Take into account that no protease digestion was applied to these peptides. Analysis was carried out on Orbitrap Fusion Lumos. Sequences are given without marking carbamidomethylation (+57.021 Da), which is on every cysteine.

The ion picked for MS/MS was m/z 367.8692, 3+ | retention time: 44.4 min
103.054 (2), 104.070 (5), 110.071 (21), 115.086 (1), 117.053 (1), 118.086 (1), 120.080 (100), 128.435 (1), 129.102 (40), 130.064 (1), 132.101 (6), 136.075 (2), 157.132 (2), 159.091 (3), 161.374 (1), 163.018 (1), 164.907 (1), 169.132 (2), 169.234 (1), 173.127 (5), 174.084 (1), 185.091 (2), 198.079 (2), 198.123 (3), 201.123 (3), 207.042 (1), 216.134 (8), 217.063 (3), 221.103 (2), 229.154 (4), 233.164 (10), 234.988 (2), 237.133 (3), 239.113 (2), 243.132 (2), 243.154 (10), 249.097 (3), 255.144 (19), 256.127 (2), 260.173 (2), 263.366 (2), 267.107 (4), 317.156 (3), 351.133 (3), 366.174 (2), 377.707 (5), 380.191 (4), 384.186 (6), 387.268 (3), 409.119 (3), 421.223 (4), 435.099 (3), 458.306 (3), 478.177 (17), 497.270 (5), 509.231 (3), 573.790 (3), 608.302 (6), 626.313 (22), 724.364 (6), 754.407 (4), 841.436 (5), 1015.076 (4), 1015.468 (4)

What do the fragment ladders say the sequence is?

The precursor ion at m/z 367.8692 carries charge 3+, so its neutral mass is 1100.586 Da.

From the C-terminus, the y series, with water plus one proton (19.018) as its origin:
y1 118.086: +99.068 = V
y2 255.144: +137.058 = H
y3 384.186: +129.042 = E
y4 497.270: +113.084 = L/I
y5 626.313: +129.043 = E
y6 754.407: +128.094 = K
y7 841.436: +87.029 = S
Intact peptide (MH+) less the final y ion: 260.16 = possibly F + L/I

The steps fix {260.16}SKELEHV, where a mass stands for residues that they leave open. L stands for leucine or isoleucine, which have the same mass.

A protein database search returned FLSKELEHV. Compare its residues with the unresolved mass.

260.16: FL, 260.152 by calculation
Peptide mass: 1100.587 Da (calculated).

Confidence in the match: secure, 99%
Ion assignments:
ion	m/z
imm(H)	110.071
y1	118.086
imm(F)	120.080
internal-LS-CO	173.127
internal-SK-H2O	198.123
internal-LS	201.123
internal-SK	216.134
a2	233.164
y2-H2O	237.133
internal-EH-CO	239.113
internal-EL	243.132
internal-EH-H2O	249.097
y2	255.144
internal-EH	267.107
y3-H2O	366.174
y6++	377.707
internal-LEH	380.191
y3	384.186
y7++	421.223
y4	497.270
internal-ELEH	509.231
y5-H2O	608.302
y5	626.313
y6	754.407
y7	841.436